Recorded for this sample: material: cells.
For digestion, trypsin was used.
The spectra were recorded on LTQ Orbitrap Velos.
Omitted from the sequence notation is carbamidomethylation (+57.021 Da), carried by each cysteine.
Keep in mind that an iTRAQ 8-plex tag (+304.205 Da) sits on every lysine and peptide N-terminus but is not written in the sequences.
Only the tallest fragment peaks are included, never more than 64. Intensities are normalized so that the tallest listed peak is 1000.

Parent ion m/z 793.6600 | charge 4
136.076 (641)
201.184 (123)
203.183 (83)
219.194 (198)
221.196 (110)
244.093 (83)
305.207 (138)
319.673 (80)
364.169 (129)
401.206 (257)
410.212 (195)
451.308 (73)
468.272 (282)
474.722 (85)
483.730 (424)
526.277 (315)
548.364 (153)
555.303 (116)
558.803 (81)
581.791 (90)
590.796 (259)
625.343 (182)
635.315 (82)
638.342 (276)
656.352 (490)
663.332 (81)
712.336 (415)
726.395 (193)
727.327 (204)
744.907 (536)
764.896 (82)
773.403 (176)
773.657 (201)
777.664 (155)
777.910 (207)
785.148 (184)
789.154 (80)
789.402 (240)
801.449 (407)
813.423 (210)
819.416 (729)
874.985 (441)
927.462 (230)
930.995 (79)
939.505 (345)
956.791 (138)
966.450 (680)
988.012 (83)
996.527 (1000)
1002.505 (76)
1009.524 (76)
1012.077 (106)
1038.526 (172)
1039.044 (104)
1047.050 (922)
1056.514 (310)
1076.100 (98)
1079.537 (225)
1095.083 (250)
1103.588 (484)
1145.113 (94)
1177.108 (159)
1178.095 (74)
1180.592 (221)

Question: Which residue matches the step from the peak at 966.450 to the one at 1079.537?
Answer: They sit 113.087 apart, and that matches leucine or isoleucine (L/I) (residue mass 113.084).

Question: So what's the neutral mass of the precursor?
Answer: It comes to 3170.611 Da, via (m/z − 1.00728) × 4.

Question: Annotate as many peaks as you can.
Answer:
y(4): 526.28
y(5): 625.34
y(6): 726.40
y(7): 813.42
y(8): 927.46
y(9): 1056.51
y(10) 2+: 744.91
y(11) 2+: 801.45
y(12) 2+: 874.99
y(13) 2+: 939.51
y(14) 2+: 996.53
y(15) 2+: 1047.05
y(16) 2+: 1103.59
y(17) 2+: 1177.11
b(1): 468.27
b(2): 555.30
b(3): 656.35
b(4): 819.42
b(5): 966.45
b(6): 1079.54
b(7): 1180.59
y(13)-NH3 2+: 931.00
y(14)-NH3 2+: 988.01
y(15)-NH3 2+: 1038.53
y(16)-NH3 2+: 1095.08
y(17)-CH4SO 2+: 1145.11
b(3)-H2O: 638.34
p-CH4SO 4+: 777.66
p-H2O 4+: 789.15
p-NH3 4+: 789.40
internal-NE: 244.09
imm(Y): 136.08
p-CH4SO 4+ iso1: 777.91

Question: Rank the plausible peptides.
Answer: YSTYM[Oxidation]LTNEFLKENSTVGFFR 0.99

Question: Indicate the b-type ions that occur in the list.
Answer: b1, b2, b3, b4, b5, b6 and b7.